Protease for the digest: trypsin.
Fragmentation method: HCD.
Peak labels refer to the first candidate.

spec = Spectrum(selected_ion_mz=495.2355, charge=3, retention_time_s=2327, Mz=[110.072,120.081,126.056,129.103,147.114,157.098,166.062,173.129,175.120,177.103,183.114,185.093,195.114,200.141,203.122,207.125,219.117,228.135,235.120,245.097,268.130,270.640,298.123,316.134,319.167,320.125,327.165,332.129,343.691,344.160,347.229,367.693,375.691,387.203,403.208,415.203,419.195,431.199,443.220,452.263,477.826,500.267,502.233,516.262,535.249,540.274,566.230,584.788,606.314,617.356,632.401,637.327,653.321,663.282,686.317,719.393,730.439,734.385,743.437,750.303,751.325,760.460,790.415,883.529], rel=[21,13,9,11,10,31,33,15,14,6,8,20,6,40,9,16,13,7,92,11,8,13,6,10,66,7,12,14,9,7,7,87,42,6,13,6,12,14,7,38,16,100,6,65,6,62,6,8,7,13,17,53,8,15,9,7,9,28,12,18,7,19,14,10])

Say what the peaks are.
y(1)+ +R (175.120), y(3)+ +HM (443.220), y(4)+ +P (540.274), y(4)++ (270.640), y(5)+ +P (637.327), y(5)++ (319.167), y(6)+ +P (734.385), y(6)++ (367.693), b(2)+ +SP (185.093), b(3)+ +M(+15.99) (332.129), b(4)+ +V (431.199), b(3)-CH4SO+ (268.130), b(7)-CH4SO+ (686.317), a(2)+ (157.098), internal GFD (320.125), internal VGFD (419.195), internal PM(+15.99)VGFD (663.282), immonium H (110.072), immonium F (120.081)

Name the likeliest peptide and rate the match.
SPM(+15.99)VGFDPPPHMR 99%

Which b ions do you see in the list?
b2, b3 and b4.